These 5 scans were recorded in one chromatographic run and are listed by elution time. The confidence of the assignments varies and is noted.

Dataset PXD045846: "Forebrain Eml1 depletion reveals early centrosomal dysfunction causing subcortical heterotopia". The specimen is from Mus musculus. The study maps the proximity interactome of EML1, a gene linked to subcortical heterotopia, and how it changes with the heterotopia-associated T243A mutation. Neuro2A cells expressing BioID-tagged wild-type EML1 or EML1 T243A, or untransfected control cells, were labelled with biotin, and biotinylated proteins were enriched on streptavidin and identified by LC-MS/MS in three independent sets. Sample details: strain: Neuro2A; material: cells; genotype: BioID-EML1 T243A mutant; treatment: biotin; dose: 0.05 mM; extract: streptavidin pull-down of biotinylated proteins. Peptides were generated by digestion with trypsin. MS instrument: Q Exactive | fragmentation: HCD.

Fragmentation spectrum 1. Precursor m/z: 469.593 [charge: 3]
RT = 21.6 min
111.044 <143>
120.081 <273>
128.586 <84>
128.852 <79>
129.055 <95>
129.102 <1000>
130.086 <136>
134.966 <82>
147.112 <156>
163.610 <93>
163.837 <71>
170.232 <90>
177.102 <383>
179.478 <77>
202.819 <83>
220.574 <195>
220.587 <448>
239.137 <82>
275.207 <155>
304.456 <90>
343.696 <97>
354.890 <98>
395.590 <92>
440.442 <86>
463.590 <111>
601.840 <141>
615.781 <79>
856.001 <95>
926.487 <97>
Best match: not identified

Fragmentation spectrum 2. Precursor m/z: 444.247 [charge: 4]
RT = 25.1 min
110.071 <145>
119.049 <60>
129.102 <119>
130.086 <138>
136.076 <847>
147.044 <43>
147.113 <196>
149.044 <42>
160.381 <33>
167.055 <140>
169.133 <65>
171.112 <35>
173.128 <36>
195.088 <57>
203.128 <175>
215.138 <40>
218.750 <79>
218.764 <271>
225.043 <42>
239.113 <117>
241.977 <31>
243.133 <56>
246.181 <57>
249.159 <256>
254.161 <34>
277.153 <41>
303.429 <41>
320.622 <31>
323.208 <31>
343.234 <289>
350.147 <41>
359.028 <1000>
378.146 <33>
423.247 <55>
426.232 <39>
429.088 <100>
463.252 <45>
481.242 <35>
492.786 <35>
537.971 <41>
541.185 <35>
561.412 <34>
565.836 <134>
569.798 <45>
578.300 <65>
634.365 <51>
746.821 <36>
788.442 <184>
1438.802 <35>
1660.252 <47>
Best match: YLETHPRPPKPDPVK, 90%
Ion assignments: 136.076 [Imm-Y], 343.234 [y3], 249.159 [a2], 147.113 [y1], 110.071 [Imm-H], 130.086 [y1-NH3], 565.836 [y10(2+)], 129.102 [y1-H2O], 246.181 [y2], 423.247 [y11(3+)], 634.365 [y11(2+)], 277.153 [b2], 481.242 [LETH internal], 323.208 [PPK internal]

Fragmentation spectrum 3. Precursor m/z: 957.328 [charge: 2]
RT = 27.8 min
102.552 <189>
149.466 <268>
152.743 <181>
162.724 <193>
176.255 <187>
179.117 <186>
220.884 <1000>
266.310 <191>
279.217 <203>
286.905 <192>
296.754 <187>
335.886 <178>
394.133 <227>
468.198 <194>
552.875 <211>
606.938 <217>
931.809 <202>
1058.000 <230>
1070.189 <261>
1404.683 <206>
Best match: unidentified

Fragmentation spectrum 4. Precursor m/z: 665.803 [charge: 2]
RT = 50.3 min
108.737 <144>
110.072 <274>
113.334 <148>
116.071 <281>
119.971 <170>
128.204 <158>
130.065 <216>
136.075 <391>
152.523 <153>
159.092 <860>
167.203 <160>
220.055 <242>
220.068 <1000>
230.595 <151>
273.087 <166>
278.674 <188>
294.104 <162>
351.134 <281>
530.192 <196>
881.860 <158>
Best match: unknown

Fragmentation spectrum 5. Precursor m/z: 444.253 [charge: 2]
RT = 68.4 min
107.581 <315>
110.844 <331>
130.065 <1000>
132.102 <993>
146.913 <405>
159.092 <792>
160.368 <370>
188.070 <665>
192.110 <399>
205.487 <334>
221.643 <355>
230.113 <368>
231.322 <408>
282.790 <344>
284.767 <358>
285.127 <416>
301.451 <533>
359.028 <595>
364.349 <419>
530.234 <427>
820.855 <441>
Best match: not identified